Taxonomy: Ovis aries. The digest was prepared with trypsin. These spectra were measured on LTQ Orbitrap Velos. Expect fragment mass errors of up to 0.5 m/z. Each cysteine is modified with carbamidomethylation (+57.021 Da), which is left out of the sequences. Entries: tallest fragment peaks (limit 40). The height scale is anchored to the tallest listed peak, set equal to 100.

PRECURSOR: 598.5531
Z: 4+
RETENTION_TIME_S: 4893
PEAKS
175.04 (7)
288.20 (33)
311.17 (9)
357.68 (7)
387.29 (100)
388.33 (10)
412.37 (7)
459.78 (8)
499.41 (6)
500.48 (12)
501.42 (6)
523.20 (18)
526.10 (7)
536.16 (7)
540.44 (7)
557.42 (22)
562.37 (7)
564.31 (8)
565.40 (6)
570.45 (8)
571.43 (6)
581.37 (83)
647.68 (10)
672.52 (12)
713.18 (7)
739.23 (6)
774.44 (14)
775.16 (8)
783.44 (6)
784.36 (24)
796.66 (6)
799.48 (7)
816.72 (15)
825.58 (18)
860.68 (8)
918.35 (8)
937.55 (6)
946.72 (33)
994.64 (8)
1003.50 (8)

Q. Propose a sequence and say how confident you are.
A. DVHNIYGFYVHMATADGLVLR
Estimated confidence: confident

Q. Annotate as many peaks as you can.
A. [(175.04, "y1"), (288.20, "y2"), (387.29, "y3"), (500.48, "y4"), (557.42, "y5"), (672.52, "y6"), (799.48, "b7"), (739.23, "b12^2"), (774.44, "b13^2"), (860.68, "b15^2"), (918.35, "b16^2"), (946.72, "b17^2"), (540.44, "y5-NH3"), (562.37, "b5-NH3"), (937.55, "b17-H2O^2"), (816.72, "y15-H2O^2 or b14-NH3^2"), (388.33, "y3 iso1")]